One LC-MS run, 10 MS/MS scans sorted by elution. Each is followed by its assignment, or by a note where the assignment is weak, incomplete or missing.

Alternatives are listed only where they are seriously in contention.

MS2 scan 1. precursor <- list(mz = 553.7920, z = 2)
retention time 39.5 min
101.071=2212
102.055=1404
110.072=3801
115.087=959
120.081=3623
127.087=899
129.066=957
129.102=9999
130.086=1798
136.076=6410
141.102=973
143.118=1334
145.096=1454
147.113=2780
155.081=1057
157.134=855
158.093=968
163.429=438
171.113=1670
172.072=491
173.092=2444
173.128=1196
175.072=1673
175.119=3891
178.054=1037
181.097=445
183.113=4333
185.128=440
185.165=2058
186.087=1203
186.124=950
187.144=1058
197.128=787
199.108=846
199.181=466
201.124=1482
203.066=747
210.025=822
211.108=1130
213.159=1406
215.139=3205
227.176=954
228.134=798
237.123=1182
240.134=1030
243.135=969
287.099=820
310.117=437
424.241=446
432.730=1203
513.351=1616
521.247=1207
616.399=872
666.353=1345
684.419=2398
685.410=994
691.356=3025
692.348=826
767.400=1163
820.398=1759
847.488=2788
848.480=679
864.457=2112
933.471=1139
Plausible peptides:
  TALEGIATC[+71.0371]R selected as M+1, 80%
Observed mass: 1105.569 Da (M+1 peak)
Annotation:
102.055  immonium E
145.096  a2
155.081  b2-H2O
158.093  y1-NH3
173.092  b2
175.119  y1
521.247  y4
691.356  y6
820.398  y7

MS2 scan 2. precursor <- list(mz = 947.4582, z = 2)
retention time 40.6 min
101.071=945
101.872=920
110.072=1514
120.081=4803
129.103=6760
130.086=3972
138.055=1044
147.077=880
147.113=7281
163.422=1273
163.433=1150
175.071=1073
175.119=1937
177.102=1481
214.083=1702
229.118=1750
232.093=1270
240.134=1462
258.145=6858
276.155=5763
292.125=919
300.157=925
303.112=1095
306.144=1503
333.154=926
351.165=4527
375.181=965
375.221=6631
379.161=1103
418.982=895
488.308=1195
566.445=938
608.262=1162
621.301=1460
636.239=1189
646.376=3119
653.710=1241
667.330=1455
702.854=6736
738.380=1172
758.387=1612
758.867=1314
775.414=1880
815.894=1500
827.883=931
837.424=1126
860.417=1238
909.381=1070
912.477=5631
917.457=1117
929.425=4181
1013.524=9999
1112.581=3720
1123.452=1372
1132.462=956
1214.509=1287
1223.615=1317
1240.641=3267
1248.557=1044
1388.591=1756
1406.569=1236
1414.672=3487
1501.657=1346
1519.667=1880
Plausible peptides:
  SSGFTC[+71.0371]QVTHEGTIVEK, 90%
Observed mass: 1892.902 Da
Annotation:
101.071  immonium Q
110.072  immonium H
120.081  immonium F
129.103  y1-H2O
130.086  y1-NH3
147.077  a2
147.113  y1
175.071  b2
214.083  b3-H2O
229.118  internal VE
232.093  b3
258.145  y2-H2O
276.155  y2
303.112  internal C[+71.0371]Q
306.144  internal GFT
351.165  a4
375.221  y3
379.161  b4
488.308  y4
636.239  b6-H2O
646.376  y6
758.387  y13 2+
775.414  y7
860.417  y15 2+
912.477  y8
1013.524  y9
1112.581  y10
1223.615  y11-NH3
1240.641  y11
1388.591  b13-H2O
1501.657  b14-H2O
1519.667  b14

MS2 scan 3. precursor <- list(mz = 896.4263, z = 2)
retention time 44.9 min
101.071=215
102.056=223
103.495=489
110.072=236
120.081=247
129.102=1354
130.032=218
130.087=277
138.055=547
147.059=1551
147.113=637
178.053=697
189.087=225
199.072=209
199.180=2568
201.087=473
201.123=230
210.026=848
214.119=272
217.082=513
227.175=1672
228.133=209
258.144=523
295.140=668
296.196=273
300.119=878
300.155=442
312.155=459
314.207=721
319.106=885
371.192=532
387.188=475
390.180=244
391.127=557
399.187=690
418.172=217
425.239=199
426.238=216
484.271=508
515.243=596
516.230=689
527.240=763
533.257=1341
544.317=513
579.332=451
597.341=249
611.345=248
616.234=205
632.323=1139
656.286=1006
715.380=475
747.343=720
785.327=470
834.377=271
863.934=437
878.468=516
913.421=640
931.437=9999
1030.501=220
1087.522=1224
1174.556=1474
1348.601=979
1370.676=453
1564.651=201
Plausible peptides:
  LLSEC[+71.0371]SGVPSDVQEEK selected as M+1, 90%
Observed mass: 1790.838 Da (M+1 peak)
Annotation:
101.071  immonium Q
102.056  immonium E
129.102  y1-H2O
130.087  y1-NH3
147.113  y1
189.087  internal SE-CO
199.072  internal SE-H2O
199.180  a2
201.123  internal LS
217.082  internal SE
227.175  b2
228.133  internal VQ
258.144  y2-H2O
296.196  b3-H2O
300.119  internal PSD
314.207  b3
319.106  internal C[+71.0371]SG
387.188  y3-H2O
391.127  internal SEC[+71.0371]
399.187  internal VPSD
418.172  internal C[+71.0371]SGV
425.239  b4-H2O
515.243  y4-H2O
516.230  y4-NH3
533.257  y4
632.323  y5
656.286  internal PSDVQE
747.343  y6
834.377  y7
913.421  y8-H2O
931.437  y8
1030.501  y9
1087.522  y10
1174.556  y11
1348.601  y12

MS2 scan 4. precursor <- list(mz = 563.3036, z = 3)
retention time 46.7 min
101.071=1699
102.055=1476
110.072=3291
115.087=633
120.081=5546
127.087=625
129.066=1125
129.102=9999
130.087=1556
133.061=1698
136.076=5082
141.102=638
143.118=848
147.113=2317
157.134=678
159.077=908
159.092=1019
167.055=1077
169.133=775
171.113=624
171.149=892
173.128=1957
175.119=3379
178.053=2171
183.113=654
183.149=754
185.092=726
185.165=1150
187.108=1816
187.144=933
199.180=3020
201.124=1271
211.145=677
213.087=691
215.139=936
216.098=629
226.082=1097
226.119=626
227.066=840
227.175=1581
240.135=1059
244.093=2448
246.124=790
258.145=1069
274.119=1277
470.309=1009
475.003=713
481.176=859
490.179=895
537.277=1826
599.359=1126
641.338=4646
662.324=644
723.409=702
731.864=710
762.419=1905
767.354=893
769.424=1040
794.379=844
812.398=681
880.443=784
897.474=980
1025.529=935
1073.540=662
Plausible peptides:
  LLSWYQQKPGQSPR, 80%
Observed mass: 1686.889 Da
Annotation:
101.071  immonium Q
136.076  immonium Y
159.092  immonium W
175.119  y1
199.180  a2
227.175  b2
641.338  y6
769.424  y7
880.443  y8-NH3
897.474  y8
1025.529  y9

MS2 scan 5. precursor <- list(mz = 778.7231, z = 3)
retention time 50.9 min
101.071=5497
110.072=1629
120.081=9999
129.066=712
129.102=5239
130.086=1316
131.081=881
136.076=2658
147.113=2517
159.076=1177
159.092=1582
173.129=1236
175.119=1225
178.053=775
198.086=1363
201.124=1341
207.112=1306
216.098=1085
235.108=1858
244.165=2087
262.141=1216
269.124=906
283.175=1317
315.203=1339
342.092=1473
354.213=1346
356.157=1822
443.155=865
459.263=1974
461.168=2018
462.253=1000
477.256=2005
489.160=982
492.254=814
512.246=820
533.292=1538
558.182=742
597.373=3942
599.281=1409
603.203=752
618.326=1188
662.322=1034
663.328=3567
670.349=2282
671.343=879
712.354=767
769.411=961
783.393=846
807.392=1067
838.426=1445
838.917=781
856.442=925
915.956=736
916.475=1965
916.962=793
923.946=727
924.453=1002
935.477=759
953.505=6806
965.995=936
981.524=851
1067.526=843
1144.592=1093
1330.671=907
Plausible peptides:
  ASQSISSNLDWYQQQPGKAPK selected as M+1, 85%
Share of listed intensity explained: 35%
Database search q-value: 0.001
Observed mass: 2333.147 Da (M+1 peak)
Annotation:
101.071  immonium Q
129.102  y1-H2O
130.086  y1-NH3
131.081  a2
136.076  immonium Y
147.113  y1
159.076  b2
159.092  immonium W
244.165  y2
269.124  b3-H2O
283.175  internal PGK
315.203  y3
354.213  internal PGKA
356.157  b4-H2O
597.373  y6
923.946  y16 2+
924.453  y16 2+ M+1
1144.592  y10
1330.671  y11

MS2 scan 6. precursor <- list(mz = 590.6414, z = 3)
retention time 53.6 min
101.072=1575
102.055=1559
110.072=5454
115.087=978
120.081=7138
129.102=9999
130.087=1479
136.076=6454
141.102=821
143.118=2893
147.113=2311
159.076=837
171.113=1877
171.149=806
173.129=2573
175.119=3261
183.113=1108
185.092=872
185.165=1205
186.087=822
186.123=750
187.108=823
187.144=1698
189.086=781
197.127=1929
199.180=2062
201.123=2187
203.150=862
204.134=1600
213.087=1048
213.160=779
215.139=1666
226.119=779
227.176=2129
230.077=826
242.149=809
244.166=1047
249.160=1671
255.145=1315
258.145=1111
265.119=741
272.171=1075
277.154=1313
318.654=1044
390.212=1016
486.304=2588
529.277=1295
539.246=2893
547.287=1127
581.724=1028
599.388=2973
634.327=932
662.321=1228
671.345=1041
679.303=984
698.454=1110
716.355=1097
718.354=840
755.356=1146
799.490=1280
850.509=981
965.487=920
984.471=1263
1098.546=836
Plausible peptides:
  PPEGSAPM(ox)TSTVITIPR, 90%
Precursor mass error: -0.3 ppm
Share of listed intensity explained: 15%
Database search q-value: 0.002
Observed mass: 1768.902 Da
Termini: one end was not made by the enzyme
Annotation:
102.055  immonium E
175.119  y1
255.145  y2-NH3
272.171  y2
486.304  y4
539.246  b6
599.388  y5
698.454  y6

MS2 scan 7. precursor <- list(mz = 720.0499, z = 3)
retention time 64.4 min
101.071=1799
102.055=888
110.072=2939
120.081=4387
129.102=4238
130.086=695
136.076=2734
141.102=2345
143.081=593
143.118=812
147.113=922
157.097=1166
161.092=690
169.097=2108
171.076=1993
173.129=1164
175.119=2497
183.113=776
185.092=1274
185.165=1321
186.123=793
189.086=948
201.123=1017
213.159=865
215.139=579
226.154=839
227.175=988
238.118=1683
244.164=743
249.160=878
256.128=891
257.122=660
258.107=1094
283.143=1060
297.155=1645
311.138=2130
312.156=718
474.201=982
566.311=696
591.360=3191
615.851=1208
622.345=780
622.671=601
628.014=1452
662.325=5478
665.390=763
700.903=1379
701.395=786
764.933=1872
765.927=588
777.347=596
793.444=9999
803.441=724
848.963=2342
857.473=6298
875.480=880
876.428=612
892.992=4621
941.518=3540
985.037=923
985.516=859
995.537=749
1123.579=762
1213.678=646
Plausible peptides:
  TSSPAQGGAAVSALRPDLGFVR selected as M+1, 99%
Share of listed intensity explained: 61%
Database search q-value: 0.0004
Protein: Plasmolipin (PLLP, A0A8D1U654)
Species: Sus scrofa
Observed mass: 2157.128 Da (M+1 peak)
Annotation:
101.071  immonium Q
120.081  immonium F
141.102  internal PA-CO
143.081  internal AA
157.097  internal SP-CO
161.092  a2
169.097  internal PA
171.076  b2-H2O
175.119  y1
185.092  internal SP
189.086  b2
238.118  internal SPA-H2O
256.128  internal SPA
257.122  internal AQG
258.107  b3-H2O
297.155  internal PAQ
591.360  y5
615.851  y11 2+
628.014  y19 3+
665.390  y12 2+
700.903  y13 2+
764.933  y15 2+
793.444  y16 2+
803.441  y7
848.963  y17-NH3 2+
857.473  y17 2+
892.992  y18 2+
941.518  y19 2+
985.037  y20 2+
1213.678  y11-NH3

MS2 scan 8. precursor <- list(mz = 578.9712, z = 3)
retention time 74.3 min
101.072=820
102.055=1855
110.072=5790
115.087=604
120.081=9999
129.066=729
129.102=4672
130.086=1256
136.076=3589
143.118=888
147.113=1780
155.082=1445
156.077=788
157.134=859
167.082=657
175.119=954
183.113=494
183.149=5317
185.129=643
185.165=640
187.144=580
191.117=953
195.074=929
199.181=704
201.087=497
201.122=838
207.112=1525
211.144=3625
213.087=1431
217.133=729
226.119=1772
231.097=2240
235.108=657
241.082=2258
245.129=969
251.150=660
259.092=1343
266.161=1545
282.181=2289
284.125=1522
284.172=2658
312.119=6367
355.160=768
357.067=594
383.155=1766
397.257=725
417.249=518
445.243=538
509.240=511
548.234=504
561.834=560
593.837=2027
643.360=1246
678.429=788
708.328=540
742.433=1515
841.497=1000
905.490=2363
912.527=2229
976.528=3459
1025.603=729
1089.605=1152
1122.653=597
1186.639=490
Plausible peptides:
  EEAAFPLAYVM(ox)VIHK selected as M+1, 99%
Share of listed intensity explained: 80%
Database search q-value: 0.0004
Observed mass: 1733.892 Da (M+1 peak)
Annotation:
102.055  a1
110.072  immonium H
120.081  immonium F
129.102  y1-H2O
130.086  y1-NH3
136.076  immonium Y
147.113  y1
157.134  internal LA-CO
183.149  internal PL-CO
185.129  internal LA
201.087  internal EA
207.112  internal AY-CO
211.144  internal PL
217.133  internal FP-CO
231.097  a2
235.108  internal AY
241.082  b2-H2O
245.129  internal FP
251.150  internal IH
259.092  b2
266.161  y2-H2O
282.181  internal PLA
284.172  y2
312.119  b3-H2O
383.155  b4-H2O
397.257  y3
445.243  internal PLAY
509.240  internal YVM(ox)V
548.234  b5
561.834  y10-CH4SO 2+
593.837  y10 2+
643.360  y5
678.429  y6-CH4SO
742.433  y6
841.497  y7-CH4SO
905.490  y7
912.527  y8-CH4SO
976.528  y8
1089.605  y9

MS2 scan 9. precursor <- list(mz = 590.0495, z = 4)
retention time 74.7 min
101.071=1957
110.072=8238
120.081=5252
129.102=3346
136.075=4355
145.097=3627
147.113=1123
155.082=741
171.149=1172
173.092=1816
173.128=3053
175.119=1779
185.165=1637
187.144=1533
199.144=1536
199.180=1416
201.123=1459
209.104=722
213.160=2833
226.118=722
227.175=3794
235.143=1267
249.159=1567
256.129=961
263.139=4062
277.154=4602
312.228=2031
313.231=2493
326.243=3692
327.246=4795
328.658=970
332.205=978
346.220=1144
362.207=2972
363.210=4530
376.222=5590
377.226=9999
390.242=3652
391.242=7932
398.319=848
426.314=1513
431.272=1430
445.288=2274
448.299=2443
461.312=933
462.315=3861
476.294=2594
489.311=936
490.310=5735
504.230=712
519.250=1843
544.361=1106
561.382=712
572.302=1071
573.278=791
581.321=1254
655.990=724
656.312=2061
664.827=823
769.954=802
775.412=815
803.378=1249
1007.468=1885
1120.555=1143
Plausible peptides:
  TATVQHEFLHALGFFHEQSR selected as M+2, 98%
Share of listed intensity explained: 24%
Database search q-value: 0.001
Observed mass: 2356.169 Da (M+2 peak)
Annotation:
101.071  immonium Q
110.072  immonium H
120.081  immonium F
145.097  a2
155.082  b2-H2O
173.092  b2
175.119  y1
256.129  b3-H2O
328.658  y5 2+
504.230  y8 2+
519.250  y4
573.278  y14 3+
655.990  b17 3+
656.312  y5
664.827  y11 2+
803.378  y6
1007.468  y8
1120.555  y9

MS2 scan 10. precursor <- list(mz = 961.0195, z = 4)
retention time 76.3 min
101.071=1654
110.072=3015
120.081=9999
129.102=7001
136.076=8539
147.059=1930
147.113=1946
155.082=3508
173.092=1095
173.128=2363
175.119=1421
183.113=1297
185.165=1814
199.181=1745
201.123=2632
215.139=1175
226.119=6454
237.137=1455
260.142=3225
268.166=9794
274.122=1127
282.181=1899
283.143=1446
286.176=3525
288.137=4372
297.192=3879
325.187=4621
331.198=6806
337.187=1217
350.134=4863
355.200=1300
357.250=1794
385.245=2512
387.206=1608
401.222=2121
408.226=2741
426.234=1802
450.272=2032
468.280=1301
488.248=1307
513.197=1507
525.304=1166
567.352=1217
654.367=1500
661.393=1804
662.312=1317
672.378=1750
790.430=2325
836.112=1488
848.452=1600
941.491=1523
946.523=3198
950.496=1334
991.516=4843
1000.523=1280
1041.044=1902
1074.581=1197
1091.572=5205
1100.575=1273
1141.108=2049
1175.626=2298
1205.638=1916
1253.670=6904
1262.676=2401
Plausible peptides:
  ATLVC[+71.0371]LISDFYPGAVTVTWKAGGTTVTQGVETTKPR selected as M+2, 55%
Observed mass: 3840.049 Da (M+2 peak)
Annotation:
101.071  immonium Q
120.081  immonium F
136.076  immonium Y
155.082  b2-H2O
173.092  b2
175.119  y1
226.119  internal PGA
268.166  b3-H2O
286.176  b3
325.187  internal PGAV
331.198  internal TTK
350.134  internal SDF
357.250  a4
385.245  b4
387.206  internal LVC[+71.0371]
401.222  internal C[+71.0371]LI
426.234  internal PGAVT
488.248  internal TVTW
513.197  internal SDFY
525.304  internal PGAVTV
654.367  b6-H2O
672.378  b6
950.496  y18-NH3 2+
1262.676  y25-H2O 2+

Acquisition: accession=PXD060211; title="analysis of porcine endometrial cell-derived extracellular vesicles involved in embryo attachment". The origin of the sample is Sus scrofa domesticus. EVs isolated from serum-free conditioned medium of primary endometrial cells; proteins separated by 12.5% SDS-PAGE, in-gel trypsin digestion; nano-RP C18 LC (100 min gradient) on Q Exactive Plus, DDA; emPAI quantification. Sample conditions: strain: primary endometrial cells; material: extracellular vesicles from cell culture medium; medium: DMEM without fetal bovine serum. Enzyme used for proteolysis: trypsin.